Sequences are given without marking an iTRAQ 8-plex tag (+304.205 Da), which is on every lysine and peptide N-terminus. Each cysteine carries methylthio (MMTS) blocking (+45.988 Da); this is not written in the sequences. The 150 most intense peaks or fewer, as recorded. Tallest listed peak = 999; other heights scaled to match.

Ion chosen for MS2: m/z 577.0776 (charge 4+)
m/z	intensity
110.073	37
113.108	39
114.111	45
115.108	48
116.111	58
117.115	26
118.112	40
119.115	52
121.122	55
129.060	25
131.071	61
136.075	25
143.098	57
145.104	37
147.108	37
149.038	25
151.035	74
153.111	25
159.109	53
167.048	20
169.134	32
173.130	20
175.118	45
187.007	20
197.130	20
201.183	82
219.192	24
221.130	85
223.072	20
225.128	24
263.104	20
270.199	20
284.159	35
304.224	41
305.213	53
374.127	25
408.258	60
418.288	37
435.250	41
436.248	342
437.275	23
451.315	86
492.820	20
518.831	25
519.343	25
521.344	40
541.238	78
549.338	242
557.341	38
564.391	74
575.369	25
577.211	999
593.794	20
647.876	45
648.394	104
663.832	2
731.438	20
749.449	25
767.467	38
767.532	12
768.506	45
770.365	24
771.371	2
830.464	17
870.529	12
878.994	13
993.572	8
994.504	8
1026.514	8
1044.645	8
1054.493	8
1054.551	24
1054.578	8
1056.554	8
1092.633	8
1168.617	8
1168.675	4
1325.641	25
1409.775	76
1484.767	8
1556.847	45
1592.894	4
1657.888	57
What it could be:
- MLVTFDEELRPLPVSVR (firm)
Calculated mass: 2304.2818 Da | Bond coverage: 10 of 16 | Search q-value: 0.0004 | Taxon: Homo sapiens
Assigned peaks:
ion	m/z
reporter ion	113.108
reporter ion	114.111
reporter ion	115.108
reporter ion	116.111
reporter ion	117.115
reporter ion	118.112
reporter ion	119.115
reporter ion	121.122
int. PV-28	169.134
y(1)	175.118
int. PV	197.130
int. FD	263.104
int. PVS	284.159
intact tag	305.213
a(1)	408.258
b(1)	436.248
y(9)^2+	518.831
a(2)	521.344
b(2)	549.338
y(5)	557.341
y(11)^2+	647.876
b(3)	648.394
b(4)-18	731.438
b(4)	749.449
y(7)	767.467
y(15)^2+	878.994
y(12)	1409.775
y(13)	1556.847
y(14)	1657.888

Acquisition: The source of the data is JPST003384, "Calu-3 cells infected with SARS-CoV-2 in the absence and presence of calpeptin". The sample under study is from Homo sapiens. Sample conditions: strain: Calu-3; material: cells. Digestion enzyme: trypsin. The data come from TripleTOF 5600.